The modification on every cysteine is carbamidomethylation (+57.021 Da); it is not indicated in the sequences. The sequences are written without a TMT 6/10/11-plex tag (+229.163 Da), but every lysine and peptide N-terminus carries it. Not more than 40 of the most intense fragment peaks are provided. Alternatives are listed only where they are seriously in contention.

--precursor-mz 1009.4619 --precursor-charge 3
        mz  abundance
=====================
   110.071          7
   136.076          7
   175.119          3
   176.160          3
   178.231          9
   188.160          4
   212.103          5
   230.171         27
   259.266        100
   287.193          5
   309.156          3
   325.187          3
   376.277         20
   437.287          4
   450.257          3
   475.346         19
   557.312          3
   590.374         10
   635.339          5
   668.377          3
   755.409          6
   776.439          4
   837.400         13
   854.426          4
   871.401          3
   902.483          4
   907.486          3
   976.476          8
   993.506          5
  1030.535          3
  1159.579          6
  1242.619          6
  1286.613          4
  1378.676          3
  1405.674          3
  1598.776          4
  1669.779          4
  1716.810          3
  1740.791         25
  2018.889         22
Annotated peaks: 230.171 = cleaved tag, 1740.791 = b13, 2018.889 = b15, 376.277 = y1, 475.346 = y2, 837.400 = b6, 590.374 = y3, 976.476 = b7-17, 136.076 = Imm-Y, 287.193 = b1, 993.506 = b7, 635.339 = b4, 776.439 = y5, 1286.613 = y9, 450.257 = b2, 907.486 = y6, 1405.674 = b10
Candidate: GYGQSDRPWEGYDYDTMADDVK (probable)
Modifications: only the fixed ones; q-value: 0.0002; Taxon: Bacillus subtilis

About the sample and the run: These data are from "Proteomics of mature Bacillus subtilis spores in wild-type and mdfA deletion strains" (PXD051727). Organism: Bacillus subtilis PY79. Experimental condition: strain: PY79; material: mature spores; extract: high pH reversed-phase peptide fraction; fraction: 2. The peptides result from digestion with trypsin. Tandem mass spectra were obtained on Orbitrap Fusion.